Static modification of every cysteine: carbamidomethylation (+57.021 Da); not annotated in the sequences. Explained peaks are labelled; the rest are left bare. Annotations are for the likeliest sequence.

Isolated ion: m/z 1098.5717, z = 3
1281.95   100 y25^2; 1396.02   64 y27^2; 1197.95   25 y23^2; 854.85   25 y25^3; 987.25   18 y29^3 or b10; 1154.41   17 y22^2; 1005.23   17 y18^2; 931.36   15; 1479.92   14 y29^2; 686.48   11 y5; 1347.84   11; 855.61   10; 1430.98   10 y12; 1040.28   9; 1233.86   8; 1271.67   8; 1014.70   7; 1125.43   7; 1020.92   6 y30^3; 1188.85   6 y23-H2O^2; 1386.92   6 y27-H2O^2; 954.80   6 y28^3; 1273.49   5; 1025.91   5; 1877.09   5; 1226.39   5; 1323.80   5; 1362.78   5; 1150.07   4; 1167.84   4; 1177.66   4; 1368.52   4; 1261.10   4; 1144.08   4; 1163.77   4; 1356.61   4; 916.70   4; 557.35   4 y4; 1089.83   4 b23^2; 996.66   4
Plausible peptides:
  FSTPAPMPASGGLAPTVLAPRSATTLDEPVWR	probable, 90%
PTMs: none; Mass error: +0.6 ppm; Intensity explained: 69%; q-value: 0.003; From protein: Synaptopodin 2-like protein (SYNPO2L, A0A6J0TH30); Protein's organism: Pogona vitticeps; Observed mass: 3292.693 Da

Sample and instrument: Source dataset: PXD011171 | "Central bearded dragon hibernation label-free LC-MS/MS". The sample was prepared from Pogona vitticeps. The study profiles transcriptome and proteome changes across the hibernation season in a reptile, the central bearded dragon. Brain, heart and skeletal muscle were taken from three male animals per time point; proteomics compared late hibernation with 2 months post-arousal using label-free quantification. Proteins were subjected to digestion with trypsin. Note that the instrument was Orbitrap Fusion Lumos. Fragment masses are of low resolution, good to about 0.5 m/z.